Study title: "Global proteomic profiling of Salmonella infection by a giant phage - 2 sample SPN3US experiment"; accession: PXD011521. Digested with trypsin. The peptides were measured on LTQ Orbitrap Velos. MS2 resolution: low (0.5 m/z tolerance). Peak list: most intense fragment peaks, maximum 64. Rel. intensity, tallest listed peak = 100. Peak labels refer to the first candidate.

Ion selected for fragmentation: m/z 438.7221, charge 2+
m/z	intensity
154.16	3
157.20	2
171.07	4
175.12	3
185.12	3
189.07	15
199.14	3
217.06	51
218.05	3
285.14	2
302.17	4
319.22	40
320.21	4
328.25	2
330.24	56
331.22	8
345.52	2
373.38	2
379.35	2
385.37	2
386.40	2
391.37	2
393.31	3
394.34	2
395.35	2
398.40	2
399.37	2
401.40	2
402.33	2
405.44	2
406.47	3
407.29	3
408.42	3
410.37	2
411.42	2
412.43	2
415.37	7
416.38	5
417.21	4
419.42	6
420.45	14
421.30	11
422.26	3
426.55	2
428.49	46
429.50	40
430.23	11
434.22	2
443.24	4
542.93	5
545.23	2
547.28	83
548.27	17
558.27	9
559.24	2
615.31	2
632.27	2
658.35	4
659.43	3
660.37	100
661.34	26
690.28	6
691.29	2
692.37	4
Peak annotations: 175.12 y1, 319.22 y3, 434.22 y4, 547.28 y5, 660.37 y6, 217.06 b2, 330.24 b3, 443.24 b4, 558.27 b5, 615.31 b6, 199.14 b2-H2O, 189.07 a2, 548.27 y5 M+1, 559.24 b5 M+1, 661.34 y6 M+1
Proposed peptide: SEIIDGSR
P(correct): 0.99
Also possible: none close
Modifications: none
Monoisotopic mass: 875.4349 Da
Bond coverage: 6 of 7
Precursor neutral mass: 875.430 Da